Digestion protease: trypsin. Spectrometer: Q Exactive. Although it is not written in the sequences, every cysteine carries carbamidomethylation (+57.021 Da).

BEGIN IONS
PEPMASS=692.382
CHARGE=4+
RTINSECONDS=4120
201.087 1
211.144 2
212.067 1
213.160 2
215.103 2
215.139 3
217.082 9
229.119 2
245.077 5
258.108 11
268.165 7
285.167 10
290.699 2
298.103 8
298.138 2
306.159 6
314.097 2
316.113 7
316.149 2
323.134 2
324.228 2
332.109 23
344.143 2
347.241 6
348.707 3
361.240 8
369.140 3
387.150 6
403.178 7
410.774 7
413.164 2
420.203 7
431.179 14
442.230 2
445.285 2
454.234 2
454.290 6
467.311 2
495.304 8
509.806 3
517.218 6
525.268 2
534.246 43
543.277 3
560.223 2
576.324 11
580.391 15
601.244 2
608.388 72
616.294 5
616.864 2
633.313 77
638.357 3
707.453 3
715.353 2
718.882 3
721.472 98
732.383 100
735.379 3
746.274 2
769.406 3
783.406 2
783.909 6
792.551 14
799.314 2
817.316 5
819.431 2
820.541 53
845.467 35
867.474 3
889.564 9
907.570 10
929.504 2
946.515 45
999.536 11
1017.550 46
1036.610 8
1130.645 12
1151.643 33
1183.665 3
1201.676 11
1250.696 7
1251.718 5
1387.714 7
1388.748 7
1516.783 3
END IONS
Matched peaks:
y2 +MR 306.159
y3 +N 420.203
y4 +N 534.246
y5 +V 633.313
y6 +V 732.383
y7 +L 845.467
y8 +T 946.515
y9 +A 1017.550
y10 +L 1130.645
y11 +A 1201.676
y14 +EGE 1516.783
b3 +AGR 285.167
b5 +PL 495.304
b6 +L 608.388
b7 +I 721.472
b7(2+) 361.240
b8 +V 820.541
b8(2+) 410.774
b9 +S 907.570
b9(2+) 454.290
b10 +E 1036.610
b11 +D 1151.643
b11(2+) 576.324
b15(2+) 783.406
y3-17 403.178
y4-17 517.218
y6-17 715.353
y9-18 999.536
y11-18 1183.665
b9-18 889.564
b9-18(2+) 445.285
b10-18(2+) 509.806
a5 467.311
a6 580.391
a8 792.551
int(EA) 201.087
int(PL) 211.144
int(IV) 213.160
int(DV) 215.103
int(TL) 215.139
int(SE) 217.082
int(VE) 229.119
int(ED) 245.077
int(GEA) 258.108
int(EGE-18) 298.103
int(VSE-18) 298.138
int(SED-18) 314.097
int(EGE) 316.113
int(VSE) 316.149
int(PLL) 324.228
int(SED) 332.109
int(EDV) 344.143
int(EGEA) 387.150
int(VSED) 431.179
Proposed peptides: {"AGRPLLIVSEDVEGEALATLVVNNMR": "99%"}
Modified residues: none
Elemental formula: C119H204N34O39S
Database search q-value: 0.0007
Neutral mass: 2765.499 Da